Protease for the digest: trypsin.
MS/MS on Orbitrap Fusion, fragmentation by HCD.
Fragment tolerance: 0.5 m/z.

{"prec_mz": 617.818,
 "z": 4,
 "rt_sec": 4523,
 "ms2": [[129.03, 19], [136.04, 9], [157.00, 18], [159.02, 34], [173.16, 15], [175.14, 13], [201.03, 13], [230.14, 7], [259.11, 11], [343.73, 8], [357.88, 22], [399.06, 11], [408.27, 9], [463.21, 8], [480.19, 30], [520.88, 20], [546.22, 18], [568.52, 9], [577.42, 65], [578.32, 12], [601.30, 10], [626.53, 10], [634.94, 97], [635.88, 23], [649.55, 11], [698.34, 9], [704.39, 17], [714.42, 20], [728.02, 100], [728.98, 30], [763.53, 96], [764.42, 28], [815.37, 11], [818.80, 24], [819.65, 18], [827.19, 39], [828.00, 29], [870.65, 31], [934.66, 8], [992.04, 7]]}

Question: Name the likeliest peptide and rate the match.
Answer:
- SGNVKDLTQAWDLYYHVFRR, 99%

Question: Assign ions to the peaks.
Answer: {"y10^2": 728.02, "y9^2": 634.94, "y11^2": 763.53, "y4": 577.42, "y12^2": 827.19, "W immonium": 159.02, "b7^2 or y5^2": 357.88, "y5 or b7": 714.42, "y7^2": 520.88, "y16^3": 704.39, "y1": 175.14, "y4 M+1": 578.32, "b3": 259.11, "b8": 815.37, "b12-H2O^2": 649.55, "b6": 601.30, "b8^2": 408.27, "Y immonium": 136.04, "y14^2": 934.66, "y15^2": 992.04}

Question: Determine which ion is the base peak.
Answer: m/z 728.02 is identified as y10^2, representing the last 10 residues (WDLYYHVFRR), charge 2+.

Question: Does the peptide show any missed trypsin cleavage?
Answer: The peptide has 2, after K5 and R19.

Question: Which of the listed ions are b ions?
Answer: b3, b6 and b8.

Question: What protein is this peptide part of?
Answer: Serine/threonine-protein kinase mTOR (Mtor, Q9JLN9), residues 2091 to 2110.